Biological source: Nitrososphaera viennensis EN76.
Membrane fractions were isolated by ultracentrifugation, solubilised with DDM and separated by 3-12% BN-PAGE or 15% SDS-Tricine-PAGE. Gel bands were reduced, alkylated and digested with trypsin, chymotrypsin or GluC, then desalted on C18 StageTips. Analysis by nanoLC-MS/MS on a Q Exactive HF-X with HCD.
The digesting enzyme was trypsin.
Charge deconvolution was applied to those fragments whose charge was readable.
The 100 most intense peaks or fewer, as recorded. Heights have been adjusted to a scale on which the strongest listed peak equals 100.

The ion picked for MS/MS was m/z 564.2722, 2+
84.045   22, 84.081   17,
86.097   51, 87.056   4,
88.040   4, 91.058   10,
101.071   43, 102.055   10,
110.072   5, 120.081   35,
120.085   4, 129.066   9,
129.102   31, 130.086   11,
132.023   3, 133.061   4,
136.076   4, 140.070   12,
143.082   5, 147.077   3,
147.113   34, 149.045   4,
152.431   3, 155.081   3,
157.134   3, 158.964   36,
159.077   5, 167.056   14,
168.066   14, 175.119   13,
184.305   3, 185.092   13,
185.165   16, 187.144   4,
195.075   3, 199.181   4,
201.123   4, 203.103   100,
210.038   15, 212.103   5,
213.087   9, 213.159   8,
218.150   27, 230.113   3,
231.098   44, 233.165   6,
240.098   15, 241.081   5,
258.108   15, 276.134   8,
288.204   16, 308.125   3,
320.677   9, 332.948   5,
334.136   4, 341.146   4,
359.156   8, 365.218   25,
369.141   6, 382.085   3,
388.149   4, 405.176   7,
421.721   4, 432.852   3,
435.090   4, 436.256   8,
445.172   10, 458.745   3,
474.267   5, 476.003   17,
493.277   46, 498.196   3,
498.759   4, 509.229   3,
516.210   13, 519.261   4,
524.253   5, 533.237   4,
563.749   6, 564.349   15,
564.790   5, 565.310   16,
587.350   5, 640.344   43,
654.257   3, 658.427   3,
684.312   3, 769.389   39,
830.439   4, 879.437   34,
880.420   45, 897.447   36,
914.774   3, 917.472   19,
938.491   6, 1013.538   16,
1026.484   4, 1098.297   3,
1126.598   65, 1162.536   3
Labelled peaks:
203.103 → a2
493.277 → y5
880.420 → y8-17
231.098 → b2
640.344 → y6
101.071 → immonium Q
769.389 → y7
897.447 → y8
120.081 → immonium F
879.437 → y8-18
147.113 → y1
129.102 → y1-18
218.150 → y2
365.218 → y3
84.045 → immonium E-18
84.081 → immonium K-17
240.098 → internal EQ-18
258.108 → internal EQ
130.086 → y1-17
102.055 → immonium E
213.087 → b2-18
129.066 → internal GA
320.677 → y6^2+
359.156 → b3
276.134 → internal FGA
436.256 → y4
405.176 → internal QEF
201.123 → y2-17
1026.484 → y9
341.146 → b3-18
230.113 → internal EQ-28
Candidate: TEQEFGAFAK, probability 0.99
PTMs: none; Matched intensity: 56%; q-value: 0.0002; From protein: Uncharacterized protein (NVIE_013660, A0A060HJZ5); Protein positions: 44-53; Protein's organism: Nitrososphaera viennensis